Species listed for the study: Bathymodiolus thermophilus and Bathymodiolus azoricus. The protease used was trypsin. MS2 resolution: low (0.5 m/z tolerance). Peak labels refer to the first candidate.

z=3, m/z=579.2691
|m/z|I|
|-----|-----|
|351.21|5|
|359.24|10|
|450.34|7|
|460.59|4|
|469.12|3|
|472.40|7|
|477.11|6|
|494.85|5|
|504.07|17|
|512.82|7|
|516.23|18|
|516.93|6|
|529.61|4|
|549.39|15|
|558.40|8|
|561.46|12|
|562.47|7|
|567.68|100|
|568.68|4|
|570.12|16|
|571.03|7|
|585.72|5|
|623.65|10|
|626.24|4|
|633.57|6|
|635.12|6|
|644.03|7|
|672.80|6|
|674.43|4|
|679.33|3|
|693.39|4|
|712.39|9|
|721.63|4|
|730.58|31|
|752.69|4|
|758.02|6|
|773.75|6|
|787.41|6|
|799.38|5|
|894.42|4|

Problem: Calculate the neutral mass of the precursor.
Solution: Taking the proton mass 1.00728 off the m/z and then multiplying by 3 gives 1734.785 Da.

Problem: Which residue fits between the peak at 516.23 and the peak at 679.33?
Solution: Gap: 163.10 | Match: tyrosine (Y) | Residue mass: 163.06

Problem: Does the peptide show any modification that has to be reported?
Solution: None.

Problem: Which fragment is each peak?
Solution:
  351.21 y3
  450.34 y4
  549.39 y5
  712.39 y6
  799.38 y7
  516.23 b4
  679.33 b5
  512.82 b9++
  644.03 b11++
  693.39 b12++
  504.07 b9-H2O++ or b9-NH3++

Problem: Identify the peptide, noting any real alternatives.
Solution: EDRDYSGNSYVVFGK - very strong

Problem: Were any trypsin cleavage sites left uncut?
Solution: Cleavage did not occur after R3; the total is 1.

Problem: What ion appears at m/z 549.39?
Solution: At m/z 549.39 the ion is y5, which denotes the last 5 residues (VVFGK), charge 1+.